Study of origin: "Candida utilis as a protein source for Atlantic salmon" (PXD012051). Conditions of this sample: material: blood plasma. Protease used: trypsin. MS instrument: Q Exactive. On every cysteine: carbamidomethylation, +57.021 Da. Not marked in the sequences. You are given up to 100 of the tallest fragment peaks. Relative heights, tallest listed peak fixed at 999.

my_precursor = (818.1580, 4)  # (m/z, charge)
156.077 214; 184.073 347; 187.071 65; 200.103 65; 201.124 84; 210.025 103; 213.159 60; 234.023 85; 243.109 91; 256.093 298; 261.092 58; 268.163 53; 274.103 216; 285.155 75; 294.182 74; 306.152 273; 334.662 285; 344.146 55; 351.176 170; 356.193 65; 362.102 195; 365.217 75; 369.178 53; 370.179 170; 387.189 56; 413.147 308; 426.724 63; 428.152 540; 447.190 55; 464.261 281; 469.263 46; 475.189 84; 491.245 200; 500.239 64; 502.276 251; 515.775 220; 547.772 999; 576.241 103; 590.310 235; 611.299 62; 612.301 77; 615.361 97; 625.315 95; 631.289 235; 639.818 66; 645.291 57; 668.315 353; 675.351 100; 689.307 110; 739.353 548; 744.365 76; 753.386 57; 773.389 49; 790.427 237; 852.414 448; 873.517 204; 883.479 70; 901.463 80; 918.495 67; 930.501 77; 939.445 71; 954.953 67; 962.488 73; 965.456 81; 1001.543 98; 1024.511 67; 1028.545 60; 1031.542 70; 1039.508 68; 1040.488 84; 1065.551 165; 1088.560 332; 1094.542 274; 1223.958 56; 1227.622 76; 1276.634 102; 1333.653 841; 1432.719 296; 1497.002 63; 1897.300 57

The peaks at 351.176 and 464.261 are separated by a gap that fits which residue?
The observed gap, 113.085, agrees with the residue mass of leucine or isoleucine (L/I), 113.084.

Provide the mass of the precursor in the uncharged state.
Subtract 1.00728 from the m/z and multiply the result by 4: 3268.603 Da.

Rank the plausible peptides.
HGGVIM[Oxidation]GAIGNAVGLMDDLVGGMSALSDLHAFK - firm

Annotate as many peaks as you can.
  201.124 LS internal
  213.159 VI internal
  243.109 GNA internal
  285.155 IGN internal
  294.182 y2
  306.152 b6²⁺
  334.662 b7²⁺
  344.146 DDL internal
  351.176 b4
  356.193 AIGN internal
  362.102 MDD internal
  365.217 y3
  370.179 b8²⁺
  387.189 ALSD internal
  426.724 b9²⁺
  464.261 b5
  502.276 y4
  547.772 b12²⁺
  611.299 b6
  615.361 y5
  668.315 b7
  675.351 b8-CH4SO
  739.353 b8
  930.501 y8
  1001.543 y9
  1088.560 y10
  1094.542 b12
  1276.634 y12
  1333.653 y13
  1432.719 y14

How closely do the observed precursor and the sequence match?
A theoretical m/z of 818.1583 puts the error at -0.4 ppm.

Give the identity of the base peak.
The peak at m/z 547.772 is b12²⁺: the first 12 residues (HGGVIMGAIGNA), charge 2+.

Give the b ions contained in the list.
b4, b5, b6, b7, b8, b9 and b12.

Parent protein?
Hemoglobin subunit alpha (HBA, C0H8L6), residues 60 to 92.